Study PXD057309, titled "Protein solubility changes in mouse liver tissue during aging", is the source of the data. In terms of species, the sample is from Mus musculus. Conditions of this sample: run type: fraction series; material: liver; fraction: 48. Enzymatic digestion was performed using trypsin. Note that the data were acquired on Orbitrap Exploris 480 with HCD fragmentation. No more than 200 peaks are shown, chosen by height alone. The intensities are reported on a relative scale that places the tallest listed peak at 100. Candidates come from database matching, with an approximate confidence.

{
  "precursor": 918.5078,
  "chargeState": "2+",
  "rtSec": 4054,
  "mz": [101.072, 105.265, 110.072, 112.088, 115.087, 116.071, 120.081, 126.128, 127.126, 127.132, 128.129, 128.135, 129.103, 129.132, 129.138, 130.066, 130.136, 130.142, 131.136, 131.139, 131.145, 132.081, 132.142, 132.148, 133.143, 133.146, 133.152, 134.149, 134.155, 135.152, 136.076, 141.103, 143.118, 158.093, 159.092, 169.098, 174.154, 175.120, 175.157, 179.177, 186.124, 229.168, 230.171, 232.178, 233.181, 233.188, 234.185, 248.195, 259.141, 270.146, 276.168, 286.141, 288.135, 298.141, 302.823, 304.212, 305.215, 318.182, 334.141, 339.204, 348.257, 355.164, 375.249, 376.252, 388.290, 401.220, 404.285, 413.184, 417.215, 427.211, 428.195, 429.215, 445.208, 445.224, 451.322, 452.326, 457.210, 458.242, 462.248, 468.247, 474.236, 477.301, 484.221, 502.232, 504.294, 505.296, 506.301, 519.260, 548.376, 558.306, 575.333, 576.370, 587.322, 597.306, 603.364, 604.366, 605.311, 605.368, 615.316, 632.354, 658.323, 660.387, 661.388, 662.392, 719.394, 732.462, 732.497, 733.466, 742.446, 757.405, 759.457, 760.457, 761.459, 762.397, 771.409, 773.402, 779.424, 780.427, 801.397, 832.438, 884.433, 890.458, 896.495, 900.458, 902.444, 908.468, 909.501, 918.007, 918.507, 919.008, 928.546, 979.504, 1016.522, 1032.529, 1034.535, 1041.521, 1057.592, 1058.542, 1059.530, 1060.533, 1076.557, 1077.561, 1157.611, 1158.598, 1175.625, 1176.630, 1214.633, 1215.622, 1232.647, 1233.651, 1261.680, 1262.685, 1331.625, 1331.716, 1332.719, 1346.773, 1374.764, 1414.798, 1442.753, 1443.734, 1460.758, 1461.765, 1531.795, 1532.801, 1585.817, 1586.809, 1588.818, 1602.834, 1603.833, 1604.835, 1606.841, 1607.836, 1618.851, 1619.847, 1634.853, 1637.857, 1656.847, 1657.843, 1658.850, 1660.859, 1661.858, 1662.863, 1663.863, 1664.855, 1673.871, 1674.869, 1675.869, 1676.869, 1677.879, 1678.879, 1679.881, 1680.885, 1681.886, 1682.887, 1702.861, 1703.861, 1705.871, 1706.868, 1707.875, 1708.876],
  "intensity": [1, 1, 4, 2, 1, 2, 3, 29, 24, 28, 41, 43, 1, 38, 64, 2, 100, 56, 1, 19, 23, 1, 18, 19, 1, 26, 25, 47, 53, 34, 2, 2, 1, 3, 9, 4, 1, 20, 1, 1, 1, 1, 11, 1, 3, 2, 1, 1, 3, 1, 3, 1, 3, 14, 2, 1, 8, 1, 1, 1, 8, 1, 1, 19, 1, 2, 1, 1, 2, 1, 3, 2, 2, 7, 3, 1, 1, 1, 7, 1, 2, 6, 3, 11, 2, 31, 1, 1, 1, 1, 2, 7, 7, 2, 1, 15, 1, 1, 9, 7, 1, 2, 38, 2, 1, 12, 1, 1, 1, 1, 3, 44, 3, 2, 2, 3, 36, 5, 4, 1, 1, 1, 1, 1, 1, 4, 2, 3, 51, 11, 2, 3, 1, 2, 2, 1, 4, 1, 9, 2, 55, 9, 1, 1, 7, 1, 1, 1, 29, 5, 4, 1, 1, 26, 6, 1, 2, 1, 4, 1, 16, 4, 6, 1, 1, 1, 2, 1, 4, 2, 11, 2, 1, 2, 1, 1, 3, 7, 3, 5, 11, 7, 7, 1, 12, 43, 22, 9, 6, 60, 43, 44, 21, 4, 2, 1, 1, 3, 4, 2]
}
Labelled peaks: y1 (175.120), y2 (276.168), y3 (462.248), y4 (575.333), y5 (632.354), y6 (779.424), y7 (908.468), y8 (979.504), y9 (1076.557), y10 (1175.625), y11 (1232.647), y12 (1331.716), y13 (1460.758), b1 (376.252), b2 (505.296), b3 (604.366), b4 (661.388), b5 (760.457), b7 (928.546), b8 (1057.592), b10 (1261.680), b11 (1374.764), y1-NH3 (158.093), y2-NH3 (259.141), y3-NH3 (445.224), y4-NH3 (558.306), y6-NH3 (762.397), y7-H2O (890.458), y9-H2O (1058.542), y9-NH3 (1059.530), y10-H2O (1157.611), y10-NH3 (1158.598), y11-H2O (1214.633), y11-NH3 (1215.622), y13-H2O (1442.753), y13-NH3 (1443.734), b5-H2O (742.446), a1 (348.257), a2 (477.301), a3 (576.370), a5 (732.462), a11 (1346.773), prec-H2O++ (909.501), prec++ (918.507), internal-PA-CO (141.103), internal-PA (169.098), internal-EVG (286.141), internal-WT (288.135), internal-PAE (298.141), internal-FGI (318.182), internal-EFG (334.141), internal-IWT (401.220), internal-PAEF (445.208), internal-GIWT (458.242), internal-PAEFG (502.232), internal-PAEFGI (615.316), immonium R-NH3 (112.088), immonium F (120.081), immonium W (159.092), intact tag (305.215), reporter ion (126.128), reporter ion (127.126), reporter ion (127.132), reporter ion (128.129), reporter ion (128.135), reporter ion (129.132), reporter ion (129.138), reporter ion (130.136), reporter ion (130.142), reporter ion (131.136), reporter ion (131.139), reporter ion (131.145), reporter ion (132.142), reporter ion (132.148), reporter ion (133.143), reporter ion (133.146), reporter ion (133.152), reporter ion (134.149), reporter ion (134.155), reporter ion (135.152), b2 M+1 (506.301), b3 M+1 (605.368), b4 M+1 (662.392), a5 M+1 (733.466), b5 M+1 (761.459), y6 M+1 (780.427), prec++ M+1 (919.008), y9-NH3 M+1 (1060.533), y9 M+1 (1077.561), y10 M+1 (1176.630), y11 M+1 (1233.651), b10 M+1 (1262.685), y12 M+1 (1332.719), y13 M+1 (1461.765)
Interpretation: [TMTpro]-AEVGVPAEFGIWTR [99%]
Modifications: a TMTpro tag on the N-terminus | Elemental formula: C79[13C]7H131N19[15N]2O23 | Error: +5.9 ppm | Backbone bonds with an ion: 13 of 13 | Taxon: Mus musculus | Neutral mass: 1835.001 Da | Residues whose order the peaks leave open: none